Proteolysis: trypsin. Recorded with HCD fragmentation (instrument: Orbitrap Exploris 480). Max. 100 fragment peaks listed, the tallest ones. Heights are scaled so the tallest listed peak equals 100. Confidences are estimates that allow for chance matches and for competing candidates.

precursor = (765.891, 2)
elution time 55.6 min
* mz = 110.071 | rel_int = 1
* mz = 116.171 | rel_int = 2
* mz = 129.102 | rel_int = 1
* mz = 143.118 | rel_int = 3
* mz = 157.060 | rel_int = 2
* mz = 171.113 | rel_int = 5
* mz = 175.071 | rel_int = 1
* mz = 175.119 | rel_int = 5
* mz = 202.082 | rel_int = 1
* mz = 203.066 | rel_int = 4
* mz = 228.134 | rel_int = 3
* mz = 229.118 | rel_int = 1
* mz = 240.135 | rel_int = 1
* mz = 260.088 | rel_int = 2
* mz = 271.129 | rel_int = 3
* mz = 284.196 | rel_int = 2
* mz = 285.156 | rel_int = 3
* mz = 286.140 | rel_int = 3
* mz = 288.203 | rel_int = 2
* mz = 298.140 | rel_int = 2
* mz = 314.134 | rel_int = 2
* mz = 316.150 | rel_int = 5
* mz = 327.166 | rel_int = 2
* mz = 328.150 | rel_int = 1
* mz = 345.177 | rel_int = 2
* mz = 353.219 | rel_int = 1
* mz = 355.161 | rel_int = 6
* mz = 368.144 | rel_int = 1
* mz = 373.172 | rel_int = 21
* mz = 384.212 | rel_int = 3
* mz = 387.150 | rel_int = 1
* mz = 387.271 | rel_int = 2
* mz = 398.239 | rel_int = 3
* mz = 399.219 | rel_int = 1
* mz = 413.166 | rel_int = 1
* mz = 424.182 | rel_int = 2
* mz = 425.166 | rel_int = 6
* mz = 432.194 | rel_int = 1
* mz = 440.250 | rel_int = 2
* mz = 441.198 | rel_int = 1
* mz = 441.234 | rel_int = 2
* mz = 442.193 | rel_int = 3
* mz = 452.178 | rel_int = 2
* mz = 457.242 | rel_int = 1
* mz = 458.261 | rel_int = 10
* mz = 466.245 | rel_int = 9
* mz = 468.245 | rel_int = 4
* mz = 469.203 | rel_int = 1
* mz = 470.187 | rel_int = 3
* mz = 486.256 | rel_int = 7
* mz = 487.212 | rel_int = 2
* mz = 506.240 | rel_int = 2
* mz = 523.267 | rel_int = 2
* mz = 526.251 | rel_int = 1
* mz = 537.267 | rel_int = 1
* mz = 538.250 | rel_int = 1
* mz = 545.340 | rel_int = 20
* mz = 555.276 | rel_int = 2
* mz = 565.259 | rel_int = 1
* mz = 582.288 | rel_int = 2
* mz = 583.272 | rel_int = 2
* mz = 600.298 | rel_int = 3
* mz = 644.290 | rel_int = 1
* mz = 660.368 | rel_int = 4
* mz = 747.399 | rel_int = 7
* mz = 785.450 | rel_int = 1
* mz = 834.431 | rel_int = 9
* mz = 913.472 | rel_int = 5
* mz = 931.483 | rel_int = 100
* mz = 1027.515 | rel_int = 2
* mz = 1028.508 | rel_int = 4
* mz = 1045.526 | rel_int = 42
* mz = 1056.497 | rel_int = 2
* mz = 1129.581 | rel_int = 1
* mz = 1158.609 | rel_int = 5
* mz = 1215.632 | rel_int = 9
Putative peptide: SDLGLNPSSDGTVIR (0.99)
Elemental formula: C63H107N19O25; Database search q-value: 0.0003
Ions assigned:
* 143.118 = LG-28 internal
* 171.113 = LG internal
* 175.071 = a2
* 175.119 = y1
* 203.066 = b2
* 228.134 = LN internal
* 229.118 = DL internal
* 260.088 = SDG internal
* 284.196 = LGL internal
* 285.156 = GLN internal
* 286.140 = DLG internal
* 288.203 = y2
* 298.140 = b3-18
* 316.150 = b3
* 345.177 = a4
* 355.161 = b4-18
* 373.172 = b4
* 387.150 = PSSD internal
* 387.271 = y3
* 398.239 = LGLN internal
* 457.242 = y9-18^2
* 458.261 = a5
* 466.245 = y9^2
* 468.245 = b5-18
* 486.256 = b5
* 523.267 = y10^2
* 545.340 = y5
* 582.288 = b6-18
* 583.272 = b6-17
* 600.298 = b6
* 660.368 = y6
* 747.399 = y7
* 834.431 = y8
* 913.472 = y9-18
* 931.483 = y9
* 1027.515 = y10-18
* 1028.508 = y10-17
* 1045.526 = y10
* 1158.609 = y11
* 1215.632 = y12